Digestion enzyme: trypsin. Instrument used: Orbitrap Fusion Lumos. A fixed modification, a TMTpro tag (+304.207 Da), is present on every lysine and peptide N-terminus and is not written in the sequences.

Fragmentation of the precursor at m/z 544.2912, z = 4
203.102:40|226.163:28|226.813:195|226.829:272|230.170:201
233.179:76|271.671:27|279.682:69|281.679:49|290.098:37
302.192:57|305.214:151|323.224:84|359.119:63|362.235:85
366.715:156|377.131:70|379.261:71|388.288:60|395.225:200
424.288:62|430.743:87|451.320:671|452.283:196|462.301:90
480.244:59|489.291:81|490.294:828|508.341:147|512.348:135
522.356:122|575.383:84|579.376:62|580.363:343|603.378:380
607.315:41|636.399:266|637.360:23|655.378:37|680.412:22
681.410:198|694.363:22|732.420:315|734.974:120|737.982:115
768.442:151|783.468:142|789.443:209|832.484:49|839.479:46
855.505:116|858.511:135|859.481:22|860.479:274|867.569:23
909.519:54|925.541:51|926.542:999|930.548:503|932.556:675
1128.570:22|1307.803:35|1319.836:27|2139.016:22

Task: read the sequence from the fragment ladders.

With m/z 544.2912 and charge 4+, the precursor has a neutral mass of 2173.136 Da.

The y series goes from the C-terminus, and its starting value is water plus a proton (19.018):
y1 451.320: +432.302 = K(+304.21)
y2 580.363: +129.043 = E
y3 681.410: +101.047 = T
y4 768.442: +87.032 = S
y5 839.479: +71.037 = A
y 1128.570: +289.091 = possibly C + W (order not shown)
Gap from the last y ion to MH+: 1045.57 = a stretch of undetermined residues

b series, reading in from the N-terminus, initial value a proton (1.007):
b1 362.235: +361.228 = G with the terminal +304.21
b2 490.294: +128.059 = Q
b3 603.378: +113.084 = L/I
b4 732.420: +129.042 = E
b5 789.443: +57.023 = G
b6 860.479: +71.036 = A

b 860.479 plus y 1128.570 differs from the neutral mass plus two protons by 186.10 = possibly S + V (order not shown)

Reading, N- to C-terminus: GQLEGA[186.10][289.091]ASTEK (unresolved stretches are given as masses). Read L as L or I.

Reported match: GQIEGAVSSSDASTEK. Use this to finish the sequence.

Gap 186.10 -> VS (186.100)
Gap 289.091 -> SSD (289.091)
Its calculated mass is 2173.136 Da, and the precursor gives 2173.136.

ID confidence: 99%
Labelled peaks: {"451.320": "y1", "226.163": "y1²⁺", "580.363": "y2", "681.410": "y3", "768.442": "y4", "839.479": "y5", "1128.570": "y8", "362.235": "b1", "490.294": "b2", "603.378": "b3", "732.420": "b4", "789.443": "b5", "860.479": "b6", "281.679": "y2-H2O²⁺", "462.301": "a2", "575.383": "a3", "832.484": "a6", "290.098": "internal SSD", "377.131": "internal SSSD", "305.214": "tag ion"}